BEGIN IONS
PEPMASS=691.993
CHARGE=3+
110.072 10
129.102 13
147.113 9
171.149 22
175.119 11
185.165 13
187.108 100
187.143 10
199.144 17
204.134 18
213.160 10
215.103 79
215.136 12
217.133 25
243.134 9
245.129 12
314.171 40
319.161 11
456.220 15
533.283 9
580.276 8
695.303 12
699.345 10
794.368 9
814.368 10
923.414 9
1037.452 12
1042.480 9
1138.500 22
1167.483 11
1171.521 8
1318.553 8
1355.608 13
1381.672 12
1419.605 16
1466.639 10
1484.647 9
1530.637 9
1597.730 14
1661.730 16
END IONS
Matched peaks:
ion	m/z
y1 +K	147.113
y2 +G	204.134
y3 +D	319.161
y4 +H	456.220
y6 +KD	699.345
y7 +D	814.368
y9 +DI	1042.480
y10 +E	1171.521
y11 +M[+15.9949]	1318.553
y12 +T	1419.605
y14 +LE	1661.730
b2 +DV	215.103
b3 +V	314.171
y1-18	129.102
y12-64	1355.608
y13-64	1484.647
y13-18	1530.637
y14-64	1597.730
a2	187.108
internal VV-28	171.149
internal VL-28	185.165
internal VV	199.144
internal VL	213.160
internal LE	243.134
imm(H)	110.072
Candidates:
1) DVVVLETM[+15.9949]EDIDKDHDGK (secure)
Monoisotopic mass: 2072.9572 Da; Cleavages seen: 13 of 17; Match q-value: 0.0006; Organism: Spodoptera frugiperda; Precursor neutral mass: 2072.957 Da; Residues whose order the peaks leave open: D1-V2, L5-E6, D10-I11, K13-D14

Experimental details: The study's record names Spodoptera frugiperda and Trichoplusia ni. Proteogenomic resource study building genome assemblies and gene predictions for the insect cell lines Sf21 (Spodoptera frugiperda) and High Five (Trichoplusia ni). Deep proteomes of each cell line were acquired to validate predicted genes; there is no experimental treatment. Sample details: strain: Sf21; material: cells; extract: tryptic peptides, high pH reversed-phase prefractionated; method: MaxQuant Andromeda peak list, HCD FTMS. The peptides come from proteins digested with trypsin. Processing: isotope clusters collapsed and converted to charge 1; other peaks left as measured.